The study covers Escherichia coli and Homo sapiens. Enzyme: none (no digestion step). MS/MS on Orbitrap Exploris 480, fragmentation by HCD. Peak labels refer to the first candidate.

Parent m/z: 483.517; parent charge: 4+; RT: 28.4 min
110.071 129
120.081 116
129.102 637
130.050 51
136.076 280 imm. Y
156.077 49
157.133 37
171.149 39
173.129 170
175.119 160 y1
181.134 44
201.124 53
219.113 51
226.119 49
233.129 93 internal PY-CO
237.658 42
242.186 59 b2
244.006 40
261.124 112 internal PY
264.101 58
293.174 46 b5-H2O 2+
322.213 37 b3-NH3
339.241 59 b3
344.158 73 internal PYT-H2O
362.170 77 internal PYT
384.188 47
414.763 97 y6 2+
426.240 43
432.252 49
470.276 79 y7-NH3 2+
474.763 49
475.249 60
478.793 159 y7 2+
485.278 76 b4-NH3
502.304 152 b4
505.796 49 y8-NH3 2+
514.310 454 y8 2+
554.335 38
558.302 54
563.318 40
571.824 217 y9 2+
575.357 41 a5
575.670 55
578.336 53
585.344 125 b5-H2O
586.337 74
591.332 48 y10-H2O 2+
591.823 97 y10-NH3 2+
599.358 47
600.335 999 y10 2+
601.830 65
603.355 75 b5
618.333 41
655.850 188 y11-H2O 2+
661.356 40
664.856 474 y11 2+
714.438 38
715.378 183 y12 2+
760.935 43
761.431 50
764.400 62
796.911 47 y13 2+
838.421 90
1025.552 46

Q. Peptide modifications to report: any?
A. The answer is no.

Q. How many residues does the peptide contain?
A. 16 amino acid residues.

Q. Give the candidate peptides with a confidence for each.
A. KLPYTEGDAQQLQRKR (99%)

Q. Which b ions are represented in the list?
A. b2, b3, b4 and b5.

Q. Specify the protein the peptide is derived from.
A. Rap1 GTPase-activating protein 1 (RAP1GAP, P47736, Homo sapiens), residues 271 to 286.

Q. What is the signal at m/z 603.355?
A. Identity of m/z 603.355: b5 - the first 5 residues (KLPYT), charge 1+.